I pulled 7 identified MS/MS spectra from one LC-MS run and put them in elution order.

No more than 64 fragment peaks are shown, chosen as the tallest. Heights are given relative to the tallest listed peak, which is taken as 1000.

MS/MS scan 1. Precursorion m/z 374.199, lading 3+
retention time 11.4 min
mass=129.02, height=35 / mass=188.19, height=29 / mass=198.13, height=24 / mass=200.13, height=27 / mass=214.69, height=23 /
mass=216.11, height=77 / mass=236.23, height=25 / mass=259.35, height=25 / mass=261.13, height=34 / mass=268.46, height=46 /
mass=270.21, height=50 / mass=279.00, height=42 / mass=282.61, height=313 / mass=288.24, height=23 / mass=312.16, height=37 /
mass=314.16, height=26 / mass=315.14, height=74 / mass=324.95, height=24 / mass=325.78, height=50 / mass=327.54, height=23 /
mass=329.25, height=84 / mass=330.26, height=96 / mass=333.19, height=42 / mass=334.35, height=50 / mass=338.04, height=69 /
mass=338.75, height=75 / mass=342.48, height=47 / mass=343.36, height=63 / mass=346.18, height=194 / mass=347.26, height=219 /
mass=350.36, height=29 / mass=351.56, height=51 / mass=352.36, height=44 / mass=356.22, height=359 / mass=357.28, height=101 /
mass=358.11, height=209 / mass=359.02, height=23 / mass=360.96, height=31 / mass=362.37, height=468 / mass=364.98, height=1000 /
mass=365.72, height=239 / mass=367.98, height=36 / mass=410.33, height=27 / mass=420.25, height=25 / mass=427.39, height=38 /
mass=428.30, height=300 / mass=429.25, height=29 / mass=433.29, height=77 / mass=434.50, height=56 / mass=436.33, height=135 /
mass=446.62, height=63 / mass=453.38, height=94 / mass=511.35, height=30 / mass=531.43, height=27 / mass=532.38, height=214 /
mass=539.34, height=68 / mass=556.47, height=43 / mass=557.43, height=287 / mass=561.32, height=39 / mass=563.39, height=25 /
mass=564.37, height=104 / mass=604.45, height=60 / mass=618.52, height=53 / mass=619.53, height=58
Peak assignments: 428.30 y4; 557.43 y5; 236.23 b2; 436.33 b4; 564.37 b5; 282.61 b5++; 347.26 b6++ or b3-H2O; 429.25 y4 iso1
Putative peptide: K(+8)VEAQEGSEK(+8), 0.95
Matched intensity: 22%
Precursor neutral mass: 1119.575 Da
Residues the ladder does not order: K1-V2, E3-A4, G7-K10

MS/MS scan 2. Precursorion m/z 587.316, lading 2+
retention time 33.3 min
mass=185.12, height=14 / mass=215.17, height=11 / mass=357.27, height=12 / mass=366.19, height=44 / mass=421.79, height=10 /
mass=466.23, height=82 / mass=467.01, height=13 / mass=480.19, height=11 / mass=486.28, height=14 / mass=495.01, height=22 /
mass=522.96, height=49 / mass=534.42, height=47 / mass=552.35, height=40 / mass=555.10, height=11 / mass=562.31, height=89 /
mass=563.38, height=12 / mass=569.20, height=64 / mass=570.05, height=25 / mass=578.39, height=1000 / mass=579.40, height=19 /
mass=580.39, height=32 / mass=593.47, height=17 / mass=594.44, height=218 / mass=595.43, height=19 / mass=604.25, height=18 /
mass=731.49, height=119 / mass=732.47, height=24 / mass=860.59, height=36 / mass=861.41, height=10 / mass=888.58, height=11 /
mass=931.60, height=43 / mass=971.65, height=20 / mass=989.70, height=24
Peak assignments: 594.44 y5; 731.49 y6; 860.59 y7; 931.60 y8; 466.23 y8++; 522.96 y9++; 580.39 b5; 989.70 b9; 562.31 b5-H2O; 971.65 b9-H2O; 552.35 a5; 578.39 parent-H2O++; 595.43 y5 iso1; 732.47 y6 iso1; 861.41 y7 iso1
Putative peptide: ELAEHPNVVR(+10), 0.99
Matched intensity: 83%
Precursor neutral mass: 1172.617 Da
Residues the ladder does not order: P6-V9

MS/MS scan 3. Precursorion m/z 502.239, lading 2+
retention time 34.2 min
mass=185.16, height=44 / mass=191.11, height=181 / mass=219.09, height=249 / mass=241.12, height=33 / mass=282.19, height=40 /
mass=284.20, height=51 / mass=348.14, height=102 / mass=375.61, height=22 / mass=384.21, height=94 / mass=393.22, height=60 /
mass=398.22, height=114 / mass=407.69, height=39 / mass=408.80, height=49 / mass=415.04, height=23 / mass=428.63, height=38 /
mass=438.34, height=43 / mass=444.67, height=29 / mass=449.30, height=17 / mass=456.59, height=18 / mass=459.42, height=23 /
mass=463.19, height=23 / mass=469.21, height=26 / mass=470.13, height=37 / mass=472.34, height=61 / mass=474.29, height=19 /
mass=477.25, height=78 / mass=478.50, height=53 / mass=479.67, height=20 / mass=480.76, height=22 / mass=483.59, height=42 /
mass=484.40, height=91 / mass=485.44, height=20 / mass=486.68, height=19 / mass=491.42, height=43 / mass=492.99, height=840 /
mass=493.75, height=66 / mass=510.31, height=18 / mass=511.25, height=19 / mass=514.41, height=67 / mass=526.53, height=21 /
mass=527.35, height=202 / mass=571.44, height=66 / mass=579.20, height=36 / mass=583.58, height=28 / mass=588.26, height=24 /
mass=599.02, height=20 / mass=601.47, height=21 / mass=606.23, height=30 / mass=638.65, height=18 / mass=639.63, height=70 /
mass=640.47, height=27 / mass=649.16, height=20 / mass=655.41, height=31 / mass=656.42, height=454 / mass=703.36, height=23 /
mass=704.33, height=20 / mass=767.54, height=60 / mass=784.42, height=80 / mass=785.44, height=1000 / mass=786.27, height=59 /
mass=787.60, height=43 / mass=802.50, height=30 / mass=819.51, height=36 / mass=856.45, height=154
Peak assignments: 185.16 y1; 284.20 y2; 398.22 y3; 527.35 y4; 656.42 y5; 785.44 y6; 393.22 y6++; 856.45 y7; 219.09 b2; 348.14 b3; 477.25 b4; 606.23 b5; 819.51 b7; 384.21 y6-H2O++; 588.26 b5-H2O; 703.36 b6-NH3; 191.11 a2; 492.99 parent-H2O++; 786.27 y6 iso1
Putative peptide: FAEEENVR(+10), 0.99
Matched intensity: 70%
Precursor neutral mass: 1002.463 Da
Residues the ladder does not order: none

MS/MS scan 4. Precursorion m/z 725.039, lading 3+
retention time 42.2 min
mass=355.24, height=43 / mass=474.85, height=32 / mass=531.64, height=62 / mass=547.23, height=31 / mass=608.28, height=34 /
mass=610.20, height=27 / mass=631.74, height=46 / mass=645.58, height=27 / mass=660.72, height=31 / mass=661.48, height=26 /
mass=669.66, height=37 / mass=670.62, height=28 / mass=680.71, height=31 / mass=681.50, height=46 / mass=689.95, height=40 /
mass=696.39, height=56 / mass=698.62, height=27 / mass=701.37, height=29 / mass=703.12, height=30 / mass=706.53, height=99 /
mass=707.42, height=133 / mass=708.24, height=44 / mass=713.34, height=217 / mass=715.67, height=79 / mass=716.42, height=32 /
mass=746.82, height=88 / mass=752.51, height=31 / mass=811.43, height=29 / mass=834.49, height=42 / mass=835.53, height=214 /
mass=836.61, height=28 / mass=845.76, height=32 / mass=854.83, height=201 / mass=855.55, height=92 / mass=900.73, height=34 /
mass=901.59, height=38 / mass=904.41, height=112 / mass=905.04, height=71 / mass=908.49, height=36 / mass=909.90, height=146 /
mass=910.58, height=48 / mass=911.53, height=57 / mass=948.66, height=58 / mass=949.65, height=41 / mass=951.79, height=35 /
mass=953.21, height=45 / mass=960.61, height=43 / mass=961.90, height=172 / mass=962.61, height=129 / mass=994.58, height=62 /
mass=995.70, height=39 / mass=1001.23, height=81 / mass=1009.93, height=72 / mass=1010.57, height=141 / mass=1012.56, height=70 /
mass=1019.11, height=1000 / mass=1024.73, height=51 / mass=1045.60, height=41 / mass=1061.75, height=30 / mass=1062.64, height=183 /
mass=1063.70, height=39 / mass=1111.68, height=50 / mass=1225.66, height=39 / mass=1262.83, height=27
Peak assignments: 835.53 y7; 948.66 y8; 474.85 y8++; 1062.64 y9; 1262.83 y11; 746.82 y13++; 854.83 y15++; 904.41 y16++; 961.90 y17++; 1019.11 y18++; 681.50 b6; 911.53 b8; 1012.56 b9; 1111.68 b10; 1225.66 b11; 909.90 b16++; 960.61 b17++; 994.58 b9-H2O; 1001.23 b18-H2O++; 836.61 y7 iso1; 949.65 y8 iso1; 995.70 b9-H2O iso1; 1063.70 y9 iso1
Putative peptide: K(+8)NDVSETETVNIDNK(+8)DTVK(+8), 0.99
Matched intensity: 56%
Precursor neutral mass: 2172.095 Da
Residues the ladder does not order: S5-E6, T7-E8, D13-D16, V18-K19

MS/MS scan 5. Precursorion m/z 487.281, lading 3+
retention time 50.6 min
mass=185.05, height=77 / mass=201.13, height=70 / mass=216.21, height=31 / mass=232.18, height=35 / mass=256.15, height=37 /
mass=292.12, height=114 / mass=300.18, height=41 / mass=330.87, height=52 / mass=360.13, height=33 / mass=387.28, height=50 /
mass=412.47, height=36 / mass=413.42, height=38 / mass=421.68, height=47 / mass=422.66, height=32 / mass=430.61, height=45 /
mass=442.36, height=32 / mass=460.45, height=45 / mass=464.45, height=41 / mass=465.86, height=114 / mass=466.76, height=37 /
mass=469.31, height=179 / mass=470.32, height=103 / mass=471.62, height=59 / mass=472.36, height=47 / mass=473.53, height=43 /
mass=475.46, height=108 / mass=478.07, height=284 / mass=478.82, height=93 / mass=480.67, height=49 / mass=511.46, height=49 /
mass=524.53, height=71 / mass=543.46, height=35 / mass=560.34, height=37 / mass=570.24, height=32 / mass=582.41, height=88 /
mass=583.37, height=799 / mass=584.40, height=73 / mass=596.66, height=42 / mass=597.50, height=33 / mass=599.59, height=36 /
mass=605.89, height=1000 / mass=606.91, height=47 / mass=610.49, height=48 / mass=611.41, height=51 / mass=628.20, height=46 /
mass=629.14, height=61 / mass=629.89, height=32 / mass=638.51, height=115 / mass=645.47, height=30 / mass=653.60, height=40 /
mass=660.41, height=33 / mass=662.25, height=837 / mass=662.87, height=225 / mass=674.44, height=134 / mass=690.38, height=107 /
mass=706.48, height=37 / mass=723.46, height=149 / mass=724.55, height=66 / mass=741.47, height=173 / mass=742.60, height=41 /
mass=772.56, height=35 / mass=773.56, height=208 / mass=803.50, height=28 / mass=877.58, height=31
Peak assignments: 185.05 y1; 300.18 y2; 583.37 y4; 292.12 y4++; 605.89 y9++; 662.25 y10++; 413.42 b3; 741.47 b6; 877.58 b7; 638.51 b10++; 469.31 y3-NH3; 232.18 b2-H2O; 723.46 b6-H2O; 584.40 y4 iso1; 724.55 b6-H2O iso1; 742.60 b6 iso1
Putative peptide: K(+8)IYTNLK(+8)PWDR(+10), 0.99
Matched intensity: 55%
Precursor neutral mass: 1458.821 Da
Residues the ladder does not order: T4-L6, P8-W9

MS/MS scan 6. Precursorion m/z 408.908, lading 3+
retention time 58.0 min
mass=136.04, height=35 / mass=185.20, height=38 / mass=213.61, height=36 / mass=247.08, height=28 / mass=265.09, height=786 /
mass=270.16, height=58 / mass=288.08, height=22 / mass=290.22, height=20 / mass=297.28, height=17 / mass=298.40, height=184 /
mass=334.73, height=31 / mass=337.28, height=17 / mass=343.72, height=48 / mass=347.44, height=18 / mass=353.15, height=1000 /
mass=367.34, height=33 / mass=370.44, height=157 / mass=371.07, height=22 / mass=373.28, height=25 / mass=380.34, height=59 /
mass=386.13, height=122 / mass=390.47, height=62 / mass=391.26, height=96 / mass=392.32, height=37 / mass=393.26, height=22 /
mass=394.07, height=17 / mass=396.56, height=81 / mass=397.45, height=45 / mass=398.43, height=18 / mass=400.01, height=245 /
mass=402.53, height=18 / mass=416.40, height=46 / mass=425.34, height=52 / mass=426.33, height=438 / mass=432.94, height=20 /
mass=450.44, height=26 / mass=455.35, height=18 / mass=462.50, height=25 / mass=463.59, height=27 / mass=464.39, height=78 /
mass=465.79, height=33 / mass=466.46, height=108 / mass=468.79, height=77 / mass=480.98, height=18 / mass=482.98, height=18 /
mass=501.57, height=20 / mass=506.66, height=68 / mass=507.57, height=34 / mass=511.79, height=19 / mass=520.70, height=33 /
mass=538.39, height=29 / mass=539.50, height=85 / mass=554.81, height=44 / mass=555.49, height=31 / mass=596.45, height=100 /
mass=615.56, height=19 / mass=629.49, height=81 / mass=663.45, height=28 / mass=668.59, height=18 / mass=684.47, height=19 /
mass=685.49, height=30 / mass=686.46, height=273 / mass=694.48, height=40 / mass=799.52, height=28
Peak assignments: 185.20 y1; 298.40 y2; 426.33 y3; 539.50 y4; 596.45 y5; 380.34 y6++; 466.46 b4; 629.49 b5; 686.46 b6; 799.52 b7; 464.39 b8++; 391.26 b7-H2O++
Putative peptide: K(+8)LSEYGLQLR(+10), 0.99
Matched intensity: 29%
Precursor neutral mass: 1223.702 Da
Residues the ladder does not order: K1-E4

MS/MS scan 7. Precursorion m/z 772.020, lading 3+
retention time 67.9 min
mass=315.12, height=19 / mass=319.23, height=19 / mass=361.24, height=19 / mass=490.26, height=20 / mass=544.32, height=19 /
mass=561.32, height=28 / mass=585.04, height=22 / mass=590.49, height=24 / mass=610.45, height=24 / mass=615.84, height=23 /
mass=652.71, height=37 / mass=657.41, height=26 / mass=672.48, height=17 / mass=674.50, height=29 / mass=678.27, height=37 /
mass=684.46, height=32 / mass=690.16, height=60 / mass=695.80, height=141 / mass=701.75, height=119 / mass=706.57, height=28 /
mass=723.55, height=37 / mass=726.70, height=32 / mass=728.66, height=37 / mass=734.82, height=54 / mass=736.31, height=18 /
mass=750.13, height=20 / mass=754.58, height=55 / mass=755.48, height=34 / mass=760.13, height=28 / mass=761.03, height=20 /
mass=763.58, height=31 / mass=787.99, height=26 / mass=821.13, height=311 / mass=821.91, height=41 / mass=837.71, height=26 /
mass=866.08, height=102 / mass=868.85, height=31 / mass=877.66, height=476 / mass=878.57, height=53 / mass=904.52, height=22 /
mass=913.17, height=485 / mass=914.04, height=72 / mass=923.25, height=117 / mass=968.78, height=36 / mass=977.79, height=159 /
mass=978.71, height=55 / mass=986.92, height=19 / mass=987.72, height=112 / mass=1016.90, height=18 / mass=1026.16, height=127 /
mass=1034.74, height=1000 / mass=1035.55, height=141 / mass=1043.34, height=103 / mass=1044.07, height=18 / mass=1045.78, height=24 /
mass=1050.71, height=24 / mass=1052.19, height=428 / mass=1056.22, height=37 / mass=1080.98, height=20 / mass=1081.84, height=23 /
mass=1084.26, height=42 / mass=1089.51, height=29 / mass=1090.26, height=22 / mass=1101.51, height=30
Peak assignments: 610.45 y5; 706.57 y12++; 763.58 y13++; 821.13 y14++; 877.66 y15++; 913.17 y16++; 977.79 y17++; 1034.74 y18++; 490.26 b4; 561.32 b5; 674.50 b6; 657.41 b6-NH3
Putative peptide: FVNEALDNNEQSVEDYKN(deam)GK, 0.95
Matched intensity: 49%
Precursor neutral mass: 2313.038 Da
Residues the ladder does not order: F1-V2, N9-D15, Y16-K20

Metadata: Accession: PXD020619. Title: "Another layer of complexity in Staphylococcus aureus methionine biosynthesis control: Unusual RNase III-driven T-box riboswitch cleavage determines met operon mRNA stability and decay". Sample species: Staphylococcus aureus subsp. aureus str. Newman. Protease used: trypsin. Fragmentation | CID. The fragment scans are low resolution (about ±0.5 m/z).